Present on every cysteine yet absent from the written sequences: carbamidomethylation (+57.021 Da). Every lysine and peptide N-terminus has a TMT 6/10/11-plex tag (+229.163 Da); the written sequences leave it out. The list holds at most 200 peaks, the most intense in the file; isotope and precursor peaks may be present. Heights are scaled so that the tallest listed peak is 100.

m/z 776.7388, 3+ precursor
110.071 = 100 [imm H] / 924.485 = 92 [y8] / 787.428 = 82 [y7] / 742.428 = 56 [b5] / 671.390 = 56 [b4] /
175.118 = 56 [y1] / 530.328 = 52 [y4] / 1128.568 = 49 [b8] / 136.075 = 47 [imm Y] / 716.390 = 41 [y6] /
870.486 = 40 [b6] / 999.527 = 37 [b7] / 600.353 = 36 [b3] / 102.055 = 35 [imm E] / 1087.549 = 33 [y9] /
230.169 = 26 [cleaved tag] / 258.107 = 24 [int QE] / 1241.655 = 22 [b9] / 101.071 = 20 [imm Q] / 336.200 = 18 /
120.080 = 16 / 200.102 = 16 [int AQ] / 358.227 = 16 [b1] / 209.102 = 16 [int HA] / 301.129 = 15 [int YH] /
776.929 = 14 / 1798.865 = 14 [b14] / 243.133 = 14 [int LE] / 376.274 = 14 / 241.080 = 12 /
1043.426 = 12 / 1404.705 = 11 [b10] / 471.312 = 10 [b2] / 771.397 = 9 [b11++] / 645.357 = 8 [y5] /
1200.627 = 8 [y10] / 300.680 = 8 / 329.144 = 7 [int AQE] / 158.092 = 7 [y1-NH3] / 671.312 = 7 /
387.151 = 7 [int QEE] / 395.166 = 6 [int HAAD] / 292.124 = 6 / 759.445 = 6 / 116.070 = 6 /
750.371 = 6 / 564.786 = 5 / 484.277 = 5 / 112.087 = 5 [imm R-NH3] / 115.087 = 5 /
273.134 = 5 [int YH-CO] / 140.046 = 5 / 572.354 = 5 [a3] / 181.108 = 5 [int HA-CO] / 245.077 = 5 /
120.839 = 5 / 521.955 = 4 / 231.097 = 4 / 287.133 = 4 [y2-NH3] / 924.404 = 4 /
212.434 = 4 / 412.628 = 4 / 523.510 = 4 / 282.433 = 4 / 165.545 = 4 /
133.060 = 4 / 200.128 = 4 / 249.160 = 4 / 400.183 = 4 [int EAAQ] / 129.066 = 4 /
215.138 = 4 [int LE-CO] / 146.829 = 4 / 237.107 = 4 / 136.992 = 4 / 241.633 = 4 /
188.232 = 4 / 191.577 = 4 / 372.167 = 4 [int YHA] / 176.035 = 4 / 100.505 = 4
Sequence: QLEAAQEELYHAADLLER, confident
PTMs: only the fixed ones
Elemental formula: C99[13C]4H163N26[15N]O34
Calculated mass: 2327.1960 Da
Intensity explained: 82%
Cleavages seen: 15 of 17
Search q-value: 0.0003
Source protein: CHAT domain-containing protein (NEMVEDRAFT_v1g137107, A7SXS8)
Location: 1003-1020
Species: Nematostella vectensis
Measured neutral mass: 2327.195 Da

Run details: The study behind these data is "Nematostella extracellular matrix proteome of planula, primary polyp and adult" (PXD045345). Sample: Nematostella vectensis. Sample conditions: material: decellularized mesoglea (extracellular matrix). Digestion enzyme: trypsin. Tandem mass spectra were obtained on Q Exactive.